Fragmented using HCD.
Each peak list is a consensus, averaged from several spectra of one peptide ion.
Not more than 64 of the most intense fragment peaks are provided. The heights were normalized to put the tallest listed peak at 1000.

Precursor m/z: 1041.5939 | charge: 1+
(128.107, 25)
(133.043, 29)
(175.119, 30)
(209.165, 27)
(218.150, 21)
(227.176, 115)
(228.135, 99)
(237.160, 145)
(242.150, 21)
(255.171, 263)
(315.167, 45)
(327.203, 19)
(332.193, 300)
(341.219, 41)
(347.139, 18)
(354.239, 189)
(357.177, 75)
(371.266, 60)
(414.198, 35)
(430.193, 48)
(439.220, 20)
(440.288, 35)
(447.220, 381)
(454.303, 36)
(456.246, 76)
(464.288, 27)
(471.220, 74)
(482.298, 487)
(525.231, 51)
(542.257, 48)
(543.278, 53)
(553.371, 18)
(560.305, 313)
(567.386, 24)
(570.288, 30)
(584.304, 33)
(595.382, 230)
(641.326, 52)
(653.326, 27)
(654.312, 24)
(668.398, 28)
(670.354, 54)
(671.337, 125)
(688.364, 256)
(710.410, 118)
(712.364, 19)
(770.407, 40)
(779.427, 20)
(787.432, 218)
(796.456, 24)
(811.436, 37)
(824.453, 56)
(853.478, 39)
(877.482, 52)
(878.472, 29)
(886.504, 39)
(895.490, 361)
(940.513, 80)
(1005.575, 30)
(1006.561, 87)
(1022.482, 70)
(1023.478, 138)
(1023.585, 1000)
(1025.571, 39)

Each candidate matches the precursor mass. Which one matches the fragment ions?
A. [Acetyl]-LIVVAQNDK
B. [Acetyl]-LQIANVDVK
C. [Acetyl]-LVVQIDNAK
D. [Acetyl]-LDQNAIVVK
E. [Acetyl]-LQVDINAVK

C, that is, [Acetyl]-LVVQIDNAK. Matched b and y ion counts: 2 for A, 2 for B, 14 for C, 2 for D and 2 for E.

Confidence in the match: confident, 99%
Annotation: a1 = 128.11 | y2 = 218.15 | a2 = 227.18 | int(VQ) = 228.14 | int(QI) = 242.15 | b2 = 255.17 | int(VVQ) = 327.20 | y3 = 332.19 | int(VQI) = 341.22 | b3 = 354.24 | int(QID) = 357.18 | int(IDNA) = 414.20 | y4-NH3 = 430.19 | int(VVQI) = 440.29 | y4 = 447.22 | a4 = 454.30 | int(VQID) = 456.25 | b4-H2O = 464.29 | int(QIDN) = 471.22 | b4 = 482.30 | y5-NH3 = 543.28 | y5 = 560.31 | a5 = 567.39 | b5 = 595.38 | y6-H2O = 670.35 | y6-NH3 = 671.34 | y6 = 688.36 | b6 = 710.41 | y7-NH3 = 770.41 | y7 = 787.43 | a7 = 796.46 | b7 = 824.45 | b8-H2O = 877.48 | b8-H2O M+1 = 878.47 | y8 = 886.50 | b8 = 895.49 | precursor-H2O = 1023.59